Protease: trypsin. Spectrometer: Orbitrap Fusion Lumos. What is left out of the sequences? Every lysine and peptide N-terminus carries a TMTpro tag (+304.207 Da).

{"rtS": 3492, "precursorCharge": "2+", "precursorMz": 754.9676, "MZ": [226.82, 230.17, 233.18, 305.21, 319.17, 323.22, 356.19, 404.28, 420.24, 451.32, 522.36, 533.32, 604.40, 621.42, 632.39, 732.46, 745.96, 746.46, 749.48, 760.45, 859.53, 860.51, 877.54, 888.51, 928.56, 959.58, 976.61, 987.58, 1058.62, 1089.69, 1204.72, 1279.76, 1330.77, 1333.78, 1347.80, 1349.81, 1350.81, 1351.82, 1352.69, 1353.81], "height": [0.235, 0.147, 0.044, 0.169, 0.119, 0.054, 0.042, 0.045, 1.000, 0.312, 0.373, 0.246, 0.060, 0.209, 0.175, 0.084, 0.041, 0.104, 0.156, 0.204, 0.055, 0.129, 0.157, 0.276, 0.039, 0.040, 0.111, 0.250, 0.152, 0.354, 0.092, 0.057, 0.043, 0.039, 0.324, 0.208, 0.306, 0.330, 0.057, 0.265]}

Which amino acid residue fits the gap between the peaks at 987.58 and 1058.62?
The gap equals 71.04 and corresponds to alanine (A), which has a residue mass of 71.04.

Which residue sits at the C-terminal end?
Lysine (K)

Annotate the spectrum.
420.24 = b1; 522.36 = y2; 1089.69 = y7; 451.32 = y1; 888.51 = b5; 987.58 = b6; 533.32 = b2; 621.42 = y3; 760.45 = b4; 632.39 = b3; 305.21 = cleaved tag; 877.54 = y5; 749.48 = y4; 1058.62 = b7; 860.51 = y5-NH3; 976.61 = y6; 746.46 = p-NH3^2; 732.46 = y4-NH3; 604.40 = a3; 356.19 = int. VQQ; 745.96 = p-H2O^2; 959.58 = y6-NH3

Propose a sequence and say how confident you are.
1) N[Deamidated]LVQQVAK	99%

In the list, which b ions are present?
b1, b2, b3, b4, b5, b6 and b7.

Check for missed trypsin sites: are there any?
Zero.